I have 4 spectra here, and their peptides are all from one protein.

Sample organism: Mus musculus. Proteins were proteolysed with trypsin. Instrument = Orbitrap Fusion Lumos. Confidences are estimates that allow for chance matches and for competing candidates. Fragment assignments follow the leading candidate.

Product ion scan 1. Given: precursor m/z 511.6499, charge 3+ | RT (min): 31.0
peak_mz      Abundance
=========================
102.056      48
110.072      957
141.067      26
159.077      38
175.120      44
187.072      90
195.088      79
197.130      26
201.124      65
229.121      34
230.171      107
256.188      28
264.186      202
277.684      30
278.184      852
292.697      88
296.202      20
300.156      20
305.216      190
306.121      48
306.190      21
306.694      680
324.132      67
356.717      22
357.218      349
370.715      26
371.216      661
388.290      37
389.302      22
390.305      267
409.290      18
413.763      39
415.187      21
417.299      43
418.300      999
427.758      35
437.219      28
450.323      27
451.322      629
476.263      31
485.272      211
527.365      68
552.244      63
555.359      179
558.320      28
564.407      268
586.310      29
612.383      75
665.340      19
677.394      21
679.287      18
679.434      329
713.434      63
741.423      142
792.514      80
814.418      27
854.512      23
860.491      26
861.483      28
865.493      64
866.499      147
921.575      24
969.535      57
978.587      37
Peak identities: 451.32: y1 | 564.41: y2 | 679.43: y3 | 792.51: y4 | 978.59: y6 | 558.32: y7^2+ | 418.30: b1 | 555.36: b2 | 278.18: b2^2+ | 612.38: b3 | 306.69: b3^2+ | 741.42: b4 | 371.22: b4^2+ | 854.51: b5 | 427.76: b5^2+ | 969.54: b6 | 485.27: b6^2+ | 476.26: b6-H2O^2+ | 390.31: a1 | 527.37: a2 | 713.43: a4 | 159.08: int(GE-CO) | 187.07: int(GE) | 195.09: int(HG) | 201.12: int(ID-CO) | 229.12: int(ID) | 300.16: int(GEI) | 306.12: int(HGE-H2O) | 324.13: int(HGE) | 415.19: int(GEID) | 437.22: int(HGEI) | 102.06: imm E | 110.07: imm H | 305.22: tag ion
ID: (tmtpro)-IHGEIDIK(tmtpro) (0.99)

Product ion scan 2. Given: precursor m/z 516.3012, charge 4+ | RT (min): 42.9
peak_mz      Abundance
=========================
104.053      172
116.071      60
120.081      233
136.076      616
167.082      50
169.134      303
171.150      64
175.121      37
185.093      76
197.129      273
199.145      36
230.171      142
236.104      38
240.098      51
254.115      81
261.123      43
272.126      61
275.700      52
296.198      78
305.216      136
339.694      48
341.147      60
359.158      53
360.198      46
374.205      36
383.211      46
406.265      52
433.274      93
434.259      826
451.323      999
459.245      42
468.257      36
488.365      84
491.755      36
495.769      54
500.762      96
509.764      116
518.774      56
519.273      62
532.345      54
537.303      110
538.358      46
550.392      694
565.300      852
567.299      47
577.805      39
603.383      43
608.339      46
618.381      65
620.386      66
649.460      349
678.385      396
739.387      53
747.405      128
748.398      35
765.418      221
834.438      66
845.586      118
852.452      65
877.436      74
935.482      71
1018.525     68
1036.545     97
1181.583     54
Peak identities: 451.32: y1 | 550.39: y2 | 275.70: y2^2+ | 649.46: y3 | 845.59: y5 | 434.26: b1 | 565.30: b2 | 678.39: b3 | 765.42: b4 | 852.45: b5 | 747.41: b4-H2O | 834.44: b5-H2O | 935.48: b6-H2O | 1036.55: b7-H2O | 406.27: a1 | 537.30: a2 | 169.13: int(PV-CO) | 171.15: int(VV-CO) | 197.13: int(PV) | 199.15: int(VV) | 261.12: int(YP) | 296.20: int(PVV) | 104.05: imm M | 136.08: imm Y | 305.22: tag ion
ID: (tmtpro)-EMLSSTTYPVVVK(tmtpro) (0.99)

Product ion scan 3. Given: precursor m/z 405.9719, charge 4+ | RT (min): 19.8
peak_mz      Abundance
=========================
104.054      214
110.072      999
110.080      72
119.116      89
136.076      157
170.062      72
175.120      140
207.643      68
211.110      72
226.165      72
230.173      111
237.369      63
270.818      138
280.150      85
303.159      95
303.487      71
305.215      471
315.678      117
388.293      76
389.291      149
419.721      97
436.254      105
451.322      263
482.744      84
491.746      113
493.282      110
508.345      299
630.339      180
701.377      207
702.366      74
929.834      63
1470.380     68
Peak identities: 451.32: y1 | 226.17: y1^2+ | 508.35: y2 | 436.25: b1 | 493.28: b2 | 630.34: b3 | 701.38: b4 | 419.72: b5^2+ | 280.15: b5^3+ | 491.75: b7^2+ | 482.74: b7-H2O^2+ | 104.05: imm M | 110.07: imm H | 305.22: tag ion
ID: (tmtpro)-MGHAHSGMGK(tmtpro) (0.99)

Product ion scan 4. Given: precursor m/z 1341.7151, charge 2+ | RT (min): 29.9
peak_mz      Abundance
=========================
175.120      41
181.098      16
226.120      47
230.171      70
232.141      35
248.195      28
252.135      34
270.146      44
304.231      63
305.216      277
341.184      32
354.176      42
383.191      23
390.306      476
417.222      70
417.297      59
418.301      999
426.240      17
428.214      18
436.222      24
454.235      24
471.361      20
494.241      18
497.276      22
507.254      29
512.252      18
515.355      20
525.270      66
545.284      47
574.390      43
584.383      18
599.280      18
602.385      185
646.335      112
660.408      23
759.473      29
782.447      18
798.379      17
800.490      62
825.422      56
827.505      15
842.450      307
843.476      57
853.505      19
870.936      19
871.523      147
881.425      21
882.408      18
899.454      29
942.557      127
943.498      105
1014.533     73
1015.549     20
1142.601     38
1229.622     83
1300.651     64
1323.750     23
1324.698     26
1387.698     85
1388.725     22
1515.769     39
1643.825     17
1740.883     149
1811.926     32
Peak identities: 175.12: y1 | 232.14: y2 | 417.22: y4 | 545.28: y5 | 646.34: y6 | 842.45: y8 | 943.50: y9 | 1014.53: y10 | 1142.60: y11 | 1229.62: y12 | 1300.65: y13 | 1387.70: y14 | 1515.77: y15 | 1643.83: y16 | 1740.88: y17 | 870.94: y17^2+ | 1811.93: y18 | 418.30: b1 | 515.36: b2 | 602.39: b3 | 800.49: b5 | 871.52: b6 | 942.56: b7 | 825.42: y8-NH3 | 584.38: b3-H2O | 853.51: b6-H2O | 390.31: a1 | 574.39: a3 | 226.12: int(PQ) | 252.14: int(PTA-H2O) | 270.15: int(PTA) | 341.18: int(PTAA) | 354.18: int(PQQ) | 383.19: int(PSPT) | 426.24: int(PVTQ) | 454.24: int(PSPTA) | 512.25: int(PQQSA) | 525.27: int(PSPTAA) | 599.28: int(PQQSAS) | 305.22: tag ion
ID: (tmtpro)-LPSPTAAPQQSASQATPVTQGQGR (0.99)

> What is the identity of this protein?
Synapsin-1 (Syn1, O88935).

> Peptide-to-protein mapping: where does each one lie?
IHGEIDIK (135-142), EMLSSTTYPVVVK (257-269), MGHAHSGMGK (270-279), LPSPTAAPQQSASQATPVTQGQGR (508-531).

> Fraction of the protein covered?
Residue count: 55 covered of 706 total (8%).